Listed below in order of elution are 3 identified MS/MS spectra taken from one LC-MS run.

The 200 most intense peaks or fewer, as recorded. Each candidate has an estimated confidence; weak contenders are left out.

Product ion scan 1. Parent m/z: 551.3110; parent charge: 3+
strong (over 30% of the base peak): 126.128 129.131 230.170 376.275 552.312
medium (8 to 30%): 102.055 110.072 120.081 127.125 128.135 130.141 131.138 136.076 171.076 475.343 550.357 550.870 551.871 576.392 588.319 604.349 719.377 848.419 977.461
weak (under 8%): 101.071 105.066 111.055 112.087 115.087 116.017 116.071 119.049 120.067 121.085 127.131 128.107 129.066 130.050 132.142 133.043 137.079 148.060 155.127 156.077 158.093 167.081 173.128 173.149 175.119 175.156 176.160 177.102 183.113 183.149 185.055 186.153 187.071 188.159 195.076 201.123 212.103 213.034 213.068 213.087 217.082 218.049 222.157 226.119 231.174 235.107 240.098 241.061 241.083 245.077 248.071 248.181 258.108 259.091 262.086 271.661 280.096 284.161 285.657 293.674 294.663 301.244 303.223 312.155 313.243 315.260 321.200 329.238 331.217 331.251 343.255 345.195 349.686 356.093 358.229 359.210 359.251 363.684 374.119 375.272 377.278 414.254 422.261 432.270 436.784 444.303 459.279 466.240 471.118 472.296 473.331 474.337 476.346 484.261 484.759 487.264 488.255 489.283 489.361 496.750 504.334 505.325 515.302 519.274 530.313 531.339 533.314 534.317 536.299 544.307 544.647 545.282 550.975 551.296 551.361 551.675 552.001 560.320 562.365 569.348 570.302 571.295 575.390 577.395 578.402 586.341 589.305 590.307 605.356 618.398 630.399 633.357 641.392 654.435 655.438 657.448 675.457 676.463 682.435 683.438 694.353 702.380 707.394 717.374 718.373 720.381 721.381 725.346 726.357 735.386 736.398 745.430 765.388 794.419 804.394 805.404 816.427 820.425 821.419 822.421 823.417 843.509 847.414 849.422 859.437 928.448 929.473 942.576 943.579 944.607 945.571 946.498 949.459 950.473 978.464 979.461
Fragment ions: y1 = 376.275, y2 = 475.343, y3 = 576.392, y4 = 675.457, b1 = 331.217, b2 = 432.270, b3 = 533.314, b4 = 604.349, b5 = 719.377, b6 = 848.419, b7 = 977.461, y1-NH3 = 359.251, y4-H2O = 657.448, b2-H2O = 414.254, b3-H2O = 515.302, b4-H2O = 586.341, a1 = 303.223, a6 = 820.425, int DEE = 374.119, imm. E = 102.055, tag ion = 230.170, reporter = 126.128, reporter = 127.125, reporter = 127.131, reporter = 128.135, reporter = 129.131, reporter = 130.141, reporter = 131.138, reporter iso1 = 132.142, tag ion iso1 = 231.174, y1 iso1 = 377.278, y2 iso1 = 476.346, b3 iso1 = 534.317, y3 iso1 = 577.395, y3 iso2 = 578.402, b4 iso1 = 605.356, y4 iso1 = 676.463, b5 iso1 = 720.381, b5 iso2 = 721.381, b6 iso1 = 849.422, b7 iso1 = 978.464, b7 iso2 = 979.461
Peptide call: [TMT6plex]-TTTADEEVTVK[TMT6plex]
Estimated confidence: firm
Other contenders: none
Modifications: a TMT 6/10/11-plex tag on the N-terminus and a TMT 6/10/11-plex tag on K11
Explained intensity: 55%
Source protein: Prolactin-inducible protein homolog (PIP, F6V6R7)
Neutral mass: 1650.911 Da

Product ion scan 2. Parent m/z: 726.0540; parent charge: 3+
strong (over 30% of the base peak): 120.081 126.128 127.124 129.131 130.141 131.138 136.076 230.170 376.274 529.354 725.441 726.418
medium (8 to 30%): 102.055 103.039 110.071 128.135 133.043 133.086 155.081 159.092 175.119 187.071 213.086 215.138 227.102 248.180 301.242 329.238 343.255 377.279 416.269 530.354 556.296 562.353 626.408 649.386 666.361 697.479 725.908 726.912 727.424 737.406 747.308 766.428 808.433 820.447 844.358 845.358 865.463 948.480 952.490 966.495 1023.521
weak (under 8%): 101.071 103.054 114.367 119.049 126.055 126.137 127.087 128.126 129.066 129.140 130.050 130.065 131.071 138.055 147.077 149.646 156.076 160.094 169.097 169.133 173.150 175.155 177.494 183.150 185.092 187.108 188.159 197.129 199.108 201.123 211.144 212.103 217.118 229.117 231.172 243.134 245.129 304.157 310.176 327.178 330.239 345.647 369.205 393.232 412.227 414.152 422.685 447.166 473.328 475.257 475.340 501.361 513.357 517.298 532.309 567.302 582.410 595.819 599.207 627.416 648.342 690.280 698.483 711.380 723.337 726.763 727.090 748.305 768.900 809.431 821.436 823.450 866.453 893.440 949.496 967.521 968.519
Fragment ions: y1 = 376.274, y2 = 562.353, y3 = 649.386, y5 = 820.447, y6 = 967.521, b1 = 393.232, b3 = 567.302, b4 = 666.361, b5 = 737.406, b8 = 966.495, y6-H2O = 949.496, y6-H2O²⁺ = 475.257, b4-H2O = 648.342, b8-H2O = 948.480, imm. E = 102.055, imm. F = 120.081, imm. Y = 136.076, imm. W = 159.092, tag ion = 230.170, reporter = 126.128, reporter = 126.137, reporter = 127.124, reporter = 128.126, reporter = 128.135, reporter = 129.131, reporter = 129.140, reporter = 130.141, reporter = 131.138, imm. W iso1 = 160.094, tag ion iso1 = 231.172, y1 iso1 = 377.279, y6 iso1 = 968.519
Peptide call: [TMT6plex]-YSSVATGALEFGNSWK[TMT6plex] at M+1
Estimated confidence: firm
Other contenders: none
Modifications: a TMT 6/10/11-plex tag on the N-terminus and a TMT 6/10/11-plex tag on K16
Explained intensity: 51%
Source protein: VWFD domain-containing protein (F6WJD5)
Neutral mass: 2175.140 Da (M+1 peak)

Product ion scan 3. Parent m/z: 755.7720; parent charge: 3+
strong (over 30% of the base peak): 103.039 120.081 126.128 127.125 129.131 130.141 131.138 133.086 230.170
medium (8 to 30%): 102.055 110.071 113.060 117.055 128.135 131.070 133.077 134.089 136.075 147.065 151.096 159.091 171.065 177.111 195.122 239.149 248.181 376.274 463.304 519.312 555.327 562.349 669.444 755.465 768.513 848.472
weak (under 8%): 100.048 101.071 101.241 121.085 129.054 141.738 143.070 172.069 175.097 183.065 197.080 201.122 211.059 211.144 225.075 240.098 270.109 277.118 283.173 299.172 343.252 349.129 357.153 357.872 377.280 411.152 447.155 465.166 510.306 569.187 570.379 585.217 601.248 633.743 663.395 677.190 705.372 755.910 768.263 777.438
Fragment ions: y1 = 376.274, y2 = 562.349, y3 = 663.395, y4 = 777.438, y5 = 848.472, b1 = 343.252, b4 = 570.379, b5 = 669.444, b6 = 768.513, imm. E = 102.055, imm. F = 120.081, imm. W = 159.091, tag ion = 230.170, reporter = 126.128, reporter = 127.125, reporter = 128.135, reporter = 129.131, reporter = 130.141, reporter = 131.138, imm. F iso1 = 121.085, y1 iso1 = 377.280
Peptide call: [TMT6plex]-ILGGVVEGTAAAFANTWK[TMT6plex] at M+2
Estimated confidence: firm
Other contenders: none
Modifications: a TMT 6/10/11-plex tag on the N-terminus and a TMT 6/10/11-plex tag on K18
Explained intensity: 44%
Source protein: VWFD domain-containing protein (A0A3Q2HF40)
Neutral mass: 2264.294 Da (M+2 peak)

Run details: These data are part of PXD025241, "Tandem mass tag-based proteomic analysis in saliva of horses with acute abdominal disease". Source organism: Equus caballus. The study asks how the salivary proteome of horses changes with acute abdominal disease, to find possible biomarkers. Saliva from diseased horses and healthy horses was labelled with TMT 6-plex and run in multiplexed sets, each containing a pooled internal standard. Experimental condition: material: saliva; mixed conditions: acute abdominal disease and healthy horses with pooled internal standard. Proteolysis: trypsin. Spectra were acquired on Q Exactive Plus.